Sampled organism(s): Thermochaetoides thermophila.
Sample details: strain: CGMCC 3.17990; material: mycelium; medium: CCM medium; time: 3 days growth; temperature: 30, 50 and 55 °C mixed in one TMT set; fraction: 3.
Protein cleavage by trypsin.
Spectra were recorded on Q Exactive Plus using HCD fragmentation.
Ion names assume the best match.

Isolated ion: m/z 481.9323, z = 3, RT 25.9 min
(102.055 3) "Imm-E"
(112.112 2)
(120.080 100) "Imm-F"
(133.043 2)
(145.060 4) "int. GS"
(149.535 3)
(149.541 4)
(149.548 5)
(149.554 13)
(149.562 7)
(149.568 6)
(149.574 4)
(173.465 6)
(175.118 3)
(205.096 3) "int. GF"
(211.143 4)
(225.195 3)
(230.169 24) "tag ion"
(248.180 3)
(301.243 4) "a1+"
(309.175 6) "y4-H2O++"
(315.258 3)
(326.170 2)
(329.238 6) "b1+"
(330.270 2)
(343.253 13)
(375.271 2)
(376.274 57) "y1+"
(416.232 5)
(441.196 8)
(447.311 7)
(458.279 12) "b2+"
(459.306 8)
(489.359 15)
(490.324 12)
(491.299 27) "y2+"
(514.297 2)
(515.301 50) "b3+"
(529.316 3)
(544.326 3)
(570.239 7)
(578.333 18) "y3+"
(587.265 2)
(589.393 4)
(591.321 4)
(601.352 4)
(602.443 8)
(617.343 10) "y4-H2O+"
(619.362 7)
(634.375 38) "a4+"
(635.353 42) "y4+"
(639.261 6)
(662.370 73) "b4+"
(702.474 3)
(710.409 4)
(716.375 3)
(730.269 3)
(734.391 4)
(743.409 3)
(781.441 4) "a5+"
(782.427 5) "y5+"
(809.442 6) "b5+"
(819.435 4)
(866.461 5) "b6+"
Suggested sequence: [+229.1629]-VEGFFGSDK[+229.1629]
Estimated probability: 0.99
Elemental formula: C61[13C]8H104N12[15N]2O19
Cleavages seen: 8 of 8
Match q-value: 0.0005
Source protein: PSP proline-rich domain-containing protein (CTHT_0006280, G0RYD3)
Location: 482-490
Precursor neutral mass: 1442.775 Da
Residues whose order the peaks leave open: none